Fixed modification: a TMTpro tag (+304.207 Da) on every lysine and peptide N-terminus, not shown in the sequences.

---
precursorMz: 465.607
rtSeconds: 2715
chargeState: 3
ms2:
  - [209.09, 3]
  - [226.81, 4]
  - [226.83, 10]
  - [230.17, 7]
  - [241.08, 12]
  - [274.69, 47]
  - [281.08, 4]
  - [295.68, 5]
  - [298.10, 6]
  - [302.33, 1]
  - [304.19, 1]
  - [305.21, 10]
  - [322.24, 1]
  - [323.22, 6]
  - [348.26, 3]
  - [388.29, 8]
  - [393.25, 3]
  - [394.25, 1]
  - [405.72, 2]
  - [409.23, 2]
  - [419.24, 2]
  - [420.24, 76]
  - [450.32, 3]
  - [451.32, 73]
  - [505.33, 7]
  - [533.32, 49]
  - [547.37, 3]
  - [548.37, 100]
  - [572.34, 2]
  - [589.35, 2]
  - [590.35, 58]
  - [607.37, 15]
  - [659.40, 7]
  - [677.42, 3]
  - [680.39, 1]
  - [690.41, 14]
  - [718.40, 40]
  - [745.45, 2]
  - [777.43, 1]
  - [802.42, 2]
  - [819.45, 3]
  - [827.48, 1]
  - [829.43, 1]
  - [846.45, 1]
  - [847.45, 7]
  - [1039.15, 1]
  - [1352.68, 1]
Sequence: DLGQEPK
Confidence: 98%
Elemental formula: C49[13C]14H105N11[15N]4O19
Monoisotopic mass: 1393.8062 Da
Share of listed intensity explained: 81%
Backbone bonds with an ion: 6 of 6
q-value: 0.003
Observed mass: 1393.799 Da
Peaks accounted for: 548.37 y2, 420.24 b1, 451.32 y1, 590.35 b3, 533.32 b2, 274.69 y2^2, 718.40 b4, 690.41 a4, 305.21 tag ion, 505.33 a2, 847.45 b5, 659.40 y3-18, 677.42 y3, 819.45 a5, 572.34 b3-18

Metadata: enzyme=trypsin. Source instrument: Orbitrap Fusion Lumos.